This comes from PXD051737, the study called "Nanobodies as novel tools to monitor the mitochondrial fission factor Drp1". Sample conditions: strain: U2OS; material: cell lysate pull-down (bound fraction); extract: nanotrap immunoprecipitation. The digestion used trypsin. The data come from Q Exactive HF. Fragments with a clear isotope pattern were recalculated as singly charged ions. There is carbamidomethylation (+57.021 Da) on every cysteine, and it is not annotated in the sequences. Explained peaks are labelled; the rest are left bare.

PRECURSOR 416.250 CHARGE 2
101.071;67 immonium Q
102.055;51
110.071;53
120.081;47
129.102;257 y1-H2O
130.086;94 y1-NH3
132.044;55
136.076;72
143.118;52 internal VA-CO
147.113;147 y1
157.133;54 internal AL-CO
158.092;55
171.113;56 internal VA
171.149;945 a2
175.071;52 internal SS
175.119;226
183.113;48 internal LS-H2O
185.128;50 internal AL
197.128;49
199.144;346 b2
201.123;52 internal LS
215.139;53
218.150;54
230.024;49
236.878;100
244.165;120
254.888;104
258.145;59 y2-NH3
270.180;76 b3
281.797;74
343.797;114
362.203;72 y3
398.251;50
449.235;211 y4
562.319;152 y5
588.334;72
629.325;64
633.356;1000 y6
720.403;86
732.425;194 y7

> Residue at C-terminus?
The residue is lysine (K).

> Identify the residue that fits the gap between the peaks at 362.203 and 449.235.
Peak-to-peak difference 87.032; matches serine (S), residue mass 87.032.

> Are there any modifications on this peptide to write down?
No.

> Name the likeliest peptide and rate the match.
VVALSSQK, probability 99%

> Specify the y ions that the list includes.
y1, y3, y4, y5, y6 and y7.

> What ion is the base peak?
The peak at m/z 633.356 belongs to y6, i.e. the last 6 residues (ALSSQK), charge 1+.